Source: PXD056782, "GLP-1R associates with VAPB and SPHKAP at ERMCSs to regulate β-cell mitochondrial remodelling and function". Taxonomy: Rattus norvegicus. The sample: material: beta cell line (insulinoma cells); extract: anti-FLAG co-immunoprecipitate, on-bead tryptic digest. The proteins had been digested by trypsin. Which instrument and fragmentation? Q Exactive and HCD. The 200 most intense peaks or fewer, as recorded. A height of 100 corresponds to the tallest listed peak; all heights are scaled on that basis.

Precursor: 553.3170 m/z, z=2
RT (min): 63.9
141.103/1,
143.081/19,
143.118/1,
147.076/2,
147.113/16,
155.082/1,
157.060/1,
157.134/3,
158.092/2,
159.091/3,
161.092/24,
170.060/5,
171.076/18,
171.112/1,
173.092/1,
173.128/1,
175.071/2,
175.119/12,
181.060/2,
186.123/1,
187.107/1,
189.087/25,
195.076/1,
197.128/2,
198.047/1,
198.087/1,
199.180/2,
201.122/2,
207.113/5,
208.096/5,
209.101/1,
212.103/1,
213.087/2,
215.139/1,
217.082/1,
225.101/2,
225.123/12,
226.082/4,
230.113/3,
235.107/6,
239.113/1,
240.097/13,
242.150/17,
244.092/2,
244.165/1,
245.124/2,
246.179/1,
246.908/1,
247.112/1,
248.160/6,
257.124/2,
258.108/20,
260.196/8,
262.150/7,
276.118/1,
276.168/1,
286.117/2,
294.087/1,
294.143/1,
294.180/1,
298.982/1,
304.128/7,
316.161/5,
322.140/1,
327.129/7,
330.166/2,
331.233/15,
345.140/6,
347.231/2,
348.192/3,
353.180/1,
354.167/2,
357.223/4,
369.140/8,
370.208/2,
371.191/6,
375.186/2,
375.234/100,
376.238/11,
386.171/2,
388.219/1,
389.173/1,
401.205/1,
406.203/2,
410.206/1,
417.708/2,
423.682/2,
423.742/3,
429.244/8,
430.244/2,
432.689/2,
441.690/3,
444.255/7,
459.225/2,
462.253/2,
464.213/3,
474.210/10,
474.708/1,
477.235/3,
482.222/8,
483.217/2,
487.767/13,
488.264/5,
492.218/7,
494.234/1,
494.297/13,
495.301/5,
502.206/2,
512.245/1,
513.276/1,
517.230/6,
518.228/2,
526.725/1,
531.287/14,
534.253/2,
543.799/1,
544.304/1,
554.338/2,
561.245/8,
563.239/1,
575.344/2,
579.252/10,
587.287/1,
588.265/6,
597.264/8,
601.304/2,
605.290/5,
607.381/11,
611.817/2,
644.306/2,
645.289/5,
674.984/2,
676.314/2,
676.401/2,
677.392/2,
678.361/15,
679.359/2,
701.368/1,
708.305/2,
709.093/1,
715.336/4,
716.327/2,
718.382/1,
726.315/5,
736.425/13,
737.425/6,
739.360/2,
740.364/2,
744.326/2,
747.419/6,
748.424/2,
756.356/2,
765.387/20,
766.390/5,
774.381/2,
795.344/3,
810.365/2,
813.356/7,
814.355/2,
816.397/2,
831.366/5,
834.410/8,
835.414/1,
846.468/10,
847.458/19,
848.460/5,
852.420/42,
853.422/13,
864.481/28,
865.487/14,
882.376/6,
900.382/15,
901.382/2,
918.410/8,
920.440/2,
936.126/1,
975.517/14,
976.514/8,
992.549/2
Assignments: 147.113 = y1; 225.123 = b2-17; 242.150 = b2; 260.196 = y2; 331.233 = y3; 348.192 = int LYA; 353.180 = b3-17; 370.208 = b3; 371.191 = int QEL; 423.742 = y7-18(2+); 477.235 = int ELYA; 482.222 = b4-17; 487.767 = y8-18(2+); 488.264 = y8-18(2+) isotope; 494.297 = y4; 495.301 = y4 isotope; 534.253 = int QELY; 607.381 = y5; 736.425 = y6; 737.425 = y6 isotope; 846.468 = y7-18; 847.458 = y7-17; 848.460 = y7-17 isotope; 864.481 = y7; 865.487 = y7 isotope; 975.517 = y8-17; 976.514 = y8-17 isotope; 992.549 = y8
Plausible peptides:
  LQQELYALK | 0.99
PTMs: none | Chemical formula: C51H84N12O15 | Precursor error: +1.4 ppm | Matched intensity: 26% | Backbone bonds with an ion: 8 of 8 | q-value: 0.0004 | Stretches of unproven order: none